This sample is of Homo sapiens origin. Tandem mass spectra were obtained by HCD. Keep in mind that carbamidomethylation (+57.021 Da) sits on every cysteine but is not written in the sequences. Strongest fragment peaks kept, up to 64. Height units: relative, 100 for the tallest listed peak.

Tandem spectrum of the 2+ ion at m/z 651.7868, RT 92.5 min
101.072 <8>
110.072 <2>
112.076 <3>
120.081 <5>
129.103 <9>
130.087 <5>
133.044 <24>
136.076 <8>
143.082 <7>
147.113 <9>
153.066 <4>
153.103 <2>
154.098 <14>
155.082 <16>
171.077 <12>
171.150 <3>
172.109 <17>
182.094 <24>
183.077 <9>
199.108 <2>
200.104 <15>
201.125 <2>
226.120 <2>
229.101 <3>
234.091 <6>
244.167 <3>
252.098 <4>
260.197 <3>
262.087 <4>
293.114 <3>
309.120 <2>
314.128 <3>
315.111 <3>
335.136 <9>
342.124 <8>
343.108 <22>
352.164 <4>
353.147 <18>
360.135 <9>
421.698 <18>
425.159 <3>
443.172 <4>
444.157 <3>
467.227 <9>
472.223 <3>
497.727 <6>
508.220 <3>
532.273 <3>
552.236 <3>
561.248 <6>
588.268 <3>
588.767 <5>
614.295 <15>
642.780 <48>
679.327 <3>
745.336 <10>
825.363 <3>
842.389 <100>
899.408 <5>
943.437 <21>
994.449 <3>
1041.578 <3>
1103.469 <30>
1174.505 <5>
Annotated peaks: y3 +REY 467.23 | y4 +F 614.30 | y5 +M 745.34 | y6 +P 842.39 | y6^2 421.70 | y7 +T 943.44 | y7^2 472.22 | y8 +C 1103.47 | y8^2 552.24 | y9 +A 1174.51 | b2 +QA 200.10 | b3 +C 360.14 | b9^2 561.25 | y2-18 293.11 | y6-17 825.36 | b2-18 182.09 | b2-17 183.08 | b3-18 342.12 | b3-17 343.11 | b4-18 443.17 | b4-17 444.16 | a1 101.07 | a2 172.11 | prec-18^2 642.78 | int TP 199.11 | int PM 229.10 | int CT-28 234.09 | int CT 262.09 | int PMFR 532.27 | imm. F 120.08 | imm. C(cam) 133.04 | imm. Y 136.08
ID: QACTPMFREY (very high)
Modified residues: only the fixed ones
Formula: C56H83N15O17S2
Precursor mass error: +4.4 ppm
Matched intensity: 72%
From protein: Serine hydroxymethyltransferase, mitochondrial (SHMT2, P34897)
Location: 341-350
Measured neutral mass: 1301.559 Da